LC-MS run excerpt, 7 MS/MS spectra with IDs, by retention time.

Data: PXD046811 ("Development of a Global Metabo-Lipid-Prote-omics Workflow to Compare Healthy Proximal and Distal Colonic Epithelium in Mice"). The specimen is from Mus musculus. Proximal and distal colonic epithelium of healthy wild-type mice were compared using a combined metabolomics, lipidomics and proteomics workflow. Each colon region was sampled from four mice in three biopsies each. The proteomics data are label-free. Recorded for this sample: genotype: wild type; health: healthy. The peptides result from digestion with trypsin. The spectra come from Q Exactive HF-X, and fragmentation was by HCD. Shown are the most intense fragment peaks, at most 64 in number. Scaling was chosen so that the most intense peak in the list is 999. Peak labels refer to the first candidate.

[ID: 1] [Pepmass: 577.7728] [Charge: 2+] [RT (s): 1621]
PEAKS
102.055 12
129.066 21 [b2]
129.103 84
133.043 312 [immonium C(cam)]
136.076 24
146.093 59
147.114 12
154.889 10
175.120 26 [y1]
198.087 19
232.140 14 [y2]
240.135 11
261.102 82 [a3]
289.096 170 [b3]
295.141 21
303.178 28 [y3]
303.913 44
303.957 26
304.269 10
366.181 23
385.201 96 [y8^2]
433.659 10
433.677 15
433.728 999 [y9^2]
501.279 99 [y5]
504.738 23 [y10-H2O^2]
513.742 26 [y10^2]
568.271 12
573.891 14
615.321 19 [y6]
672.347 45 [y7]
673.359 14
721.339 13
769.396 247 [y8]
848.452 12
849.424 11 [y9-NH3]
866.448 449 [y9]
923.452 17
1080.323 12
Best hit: AGC[Carbamidomethyl]PPGNPTAGR
How sure: firm
PTMs: carbamidomethylation on C3; Molecular formula: C46H75N17O16S; Protein match: Tryptophan--tRNA ligase, cytoplasmic (Wars1, P32921); Taxon: Mus musculus

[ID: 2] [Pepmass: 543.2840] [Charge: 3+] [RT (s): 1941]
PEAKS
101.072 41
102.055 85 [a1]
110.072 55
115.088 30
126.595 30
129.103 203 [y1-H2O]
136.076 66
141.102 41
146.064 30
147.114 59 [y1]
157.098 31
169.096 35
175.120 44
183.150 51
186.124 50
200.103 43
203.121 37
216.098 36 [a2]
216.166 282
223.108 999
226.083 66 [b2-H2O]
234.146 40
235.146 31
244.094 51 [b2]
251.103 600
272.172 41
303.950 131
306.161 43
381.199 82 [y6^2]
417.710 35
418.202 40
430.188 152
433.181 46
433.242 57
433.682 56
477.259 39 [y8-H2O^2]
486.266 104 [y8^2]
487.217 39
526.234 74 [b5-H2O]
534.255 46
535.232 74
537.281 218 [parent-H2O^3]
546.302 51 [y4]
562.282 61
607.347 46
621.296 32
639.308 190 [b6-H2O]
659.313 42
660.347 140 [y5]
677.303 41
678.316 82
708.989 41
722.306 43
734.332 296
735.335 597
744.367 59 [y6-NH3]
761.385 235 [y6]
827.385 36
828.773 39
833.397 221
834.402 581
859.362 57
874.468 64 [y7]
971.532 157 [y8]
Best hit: ENGDKIPITNENRK
How sure: firm
PTMs: none; Molecular formula: C67H114N22O25; Protein match: Ubiquitin-protein ligase E3A (Ube3a, O08759); Taxon: Mus musculus

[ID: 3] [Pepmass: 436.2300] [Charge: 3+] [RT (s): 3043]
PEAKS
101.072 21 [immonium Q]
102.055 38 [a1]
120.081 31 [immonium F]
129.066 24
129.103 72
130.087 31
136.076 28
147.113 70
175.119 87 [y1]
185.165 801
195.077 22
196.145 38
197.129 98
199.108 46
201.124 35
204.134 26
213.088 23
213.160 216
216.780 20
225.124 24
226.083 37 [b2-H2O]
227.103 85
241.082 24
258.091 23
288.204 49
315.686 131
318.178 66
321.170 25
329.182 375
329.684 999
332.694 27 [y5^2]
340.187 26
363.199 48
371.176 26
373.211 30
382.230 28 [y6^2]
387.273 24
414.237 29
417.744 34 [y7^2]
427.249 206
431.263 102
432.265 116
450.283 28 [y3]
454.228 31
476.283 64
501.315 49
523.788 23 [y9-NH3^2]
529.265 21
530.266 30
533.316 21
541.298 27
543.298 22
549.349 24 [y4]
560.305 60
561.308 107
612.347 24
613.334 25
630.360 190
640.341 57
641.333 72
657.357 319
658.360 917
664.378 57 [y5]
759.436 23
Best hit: ENQTAVDVFKR
How sure: good
PTMs: none; Molecular formula: C56H91N17O19; Protein match: GTP-binding protein Rheb (Rheb, Q921J2); Taxon: Mus musculus
Probable second peptide in the scan: VIPELNGK, charge 2, m/z 435.26; its peaks: y1 = 147.113 | y2 = 204.134 | b2 = 213.160 | y3 = 318.178 | y4 = 431.263 | y5 = 560.305 | y6 = 657.357

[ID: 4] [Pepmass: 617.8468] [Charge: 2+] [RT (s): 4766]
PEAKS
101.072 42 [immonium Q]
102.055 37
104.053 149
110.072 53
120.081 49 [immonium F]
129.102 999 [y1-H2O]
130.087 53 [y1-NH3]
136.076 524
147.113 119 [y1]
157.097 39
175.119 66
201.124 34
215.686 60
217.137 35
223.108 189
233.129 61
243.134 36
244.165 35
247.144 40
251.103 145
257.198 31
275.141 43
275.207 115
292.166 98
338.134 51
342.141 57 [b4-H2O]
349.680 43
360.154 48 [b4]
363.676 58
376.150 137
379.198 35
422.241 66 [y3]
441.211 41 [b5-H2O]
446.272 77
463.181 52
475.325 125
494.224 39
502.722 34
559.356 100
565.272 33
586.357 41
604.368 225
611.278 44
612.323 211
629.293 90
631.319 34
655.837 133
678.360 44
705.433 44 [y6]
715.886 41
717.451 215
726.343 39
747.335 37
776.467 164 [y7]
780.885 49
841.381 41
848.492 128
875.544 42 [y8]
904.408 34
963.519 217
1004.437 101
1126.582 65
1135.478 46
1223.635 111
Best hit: SGNTVAALVFQK
How sure: good
PTMs: none; Molecular formula: C55H91N15O17; Protein match: EEF1A lysine methyltransferase 2 (Eef1akmt2, Q9D853); Taxon: Mus musculus
Probable second peptide in the scan: YKSYSPYDMLESIKK, charge 3, m/z 617.98; its peaks: y2 = 275.207 | b2 = 292.166 | b3 = 379.198 | y4 = 475.325 | y5 = 604.368 | b5 = 629.293 | y6 = 717.451 | y7 = 848.492 | y8 = 963.519 | b8 = 1004.437 | y9 = 1126.582 | b9 = 1135.478 | y10 = 1223.635

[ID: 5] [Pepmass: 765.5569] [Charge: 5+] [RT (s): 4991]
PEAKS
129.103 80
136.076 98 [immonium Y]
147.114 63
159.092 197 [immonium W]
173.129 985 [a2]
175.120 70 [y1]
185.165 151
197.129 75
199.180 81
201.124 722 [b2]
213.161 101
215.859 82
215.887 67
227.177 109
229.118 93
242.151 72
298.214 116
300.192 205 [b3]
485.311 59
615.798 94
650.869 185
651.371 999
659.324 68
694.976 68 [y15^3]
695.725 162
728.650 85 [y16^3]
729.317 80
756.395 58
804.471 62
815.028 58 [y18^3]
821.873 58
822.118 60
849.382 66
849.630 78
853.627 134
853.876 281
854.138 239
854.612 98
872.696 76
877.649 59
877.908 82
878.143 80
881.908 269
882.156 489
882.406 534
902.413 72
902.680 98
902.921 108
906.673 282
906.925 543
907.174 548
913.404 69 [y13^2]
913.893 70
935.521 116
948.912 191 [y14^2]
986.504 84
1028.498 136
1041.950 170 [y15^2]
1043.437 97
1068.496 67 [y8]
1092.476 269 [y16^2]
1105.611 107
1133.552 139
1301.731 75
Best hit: SLVLQRPQTWGDC[Carbamidomethyl]VTWAC[Carbamidomethyl]HHWHTQYC[Carbamidomethyl]NNIR
How sure: good
PTMs: carbamidomethylation on C13, carbamidomethylation on C18 and carbamidomethylation on C26; Molecular formula: C167H243N53O46S3; Protein match: Ubiquitin-like modifier-activating enzyme 1 (Uba1, Q02053); Taxon: Mus musculus

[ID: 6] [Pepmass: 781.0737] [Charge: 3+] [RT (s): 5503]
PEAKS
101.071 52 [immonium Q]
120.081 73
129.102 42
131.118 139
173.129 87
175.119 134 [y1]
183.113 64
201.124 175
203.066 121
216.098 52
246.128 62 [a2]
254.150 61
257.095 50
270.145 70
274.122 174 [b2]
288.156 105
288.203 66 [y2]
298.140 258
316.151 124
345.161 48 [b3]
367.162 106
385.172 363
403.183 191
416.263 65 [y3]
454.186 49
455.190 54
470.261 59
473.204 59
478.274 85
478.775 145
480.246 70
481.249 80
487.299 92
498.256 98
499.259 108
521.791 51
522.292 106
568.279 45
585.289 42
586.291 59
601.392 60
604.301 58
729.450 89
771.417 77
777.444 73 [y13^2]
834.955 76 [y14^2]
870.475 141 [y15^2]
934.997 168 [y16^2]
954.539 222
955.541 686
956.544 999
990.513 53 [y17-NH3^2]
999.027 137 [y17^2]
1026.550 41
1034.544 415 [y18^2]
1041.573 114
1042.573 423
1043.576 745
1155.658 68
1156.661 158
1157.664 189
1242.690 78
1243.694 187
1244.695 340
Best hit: LC[Carbamidomethyl]AQEADALRNQALELEQLR
How sure: good
PTMs: carbamidomethylation on C2; Molecular formula: C97H165N31O34S; Protein match: Synemin (Synm, Q70IV5); Taxon: Mus musculus

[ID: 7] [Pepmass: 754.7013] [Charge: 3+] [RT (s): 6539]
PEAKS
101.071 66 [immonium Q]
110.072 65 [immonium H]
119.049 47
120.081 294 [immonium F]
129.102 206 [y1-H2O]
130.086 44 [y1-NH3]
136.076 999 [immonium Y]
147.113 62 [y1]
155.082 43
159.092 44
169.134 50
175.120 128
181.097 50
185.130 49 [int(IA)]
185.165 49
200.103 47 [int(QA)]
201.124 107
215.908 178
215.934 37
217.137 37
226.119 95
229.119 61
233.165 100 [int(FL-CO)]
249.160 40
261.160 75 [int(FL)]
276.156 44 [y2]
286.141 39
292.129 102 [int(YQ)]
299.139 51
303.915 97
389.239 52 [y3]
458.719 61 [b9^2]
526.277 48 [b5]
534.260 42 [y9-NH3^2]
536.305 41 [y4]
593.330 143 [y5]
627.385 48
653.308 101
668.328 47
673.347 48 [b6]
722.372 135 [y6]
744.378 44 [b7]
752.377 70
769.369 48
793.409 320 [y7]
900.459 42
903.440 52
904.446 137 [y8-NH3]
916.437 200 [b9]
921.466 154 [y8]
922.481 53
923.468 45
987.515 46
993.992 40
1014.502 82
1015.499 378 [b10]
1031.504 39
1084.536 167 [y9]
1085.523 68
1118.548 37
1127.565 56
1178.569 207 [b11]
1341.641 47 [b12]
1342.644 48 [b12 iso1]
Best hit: FGIAHFAGDVYYQAEGFLEK
How sure: firm
PTMs: none; Molecular formula: C108H148N24O30; Protein match: Unconventional myosin-VIIb (Myo7b, Q99MZ6); Taxon: Mus musculus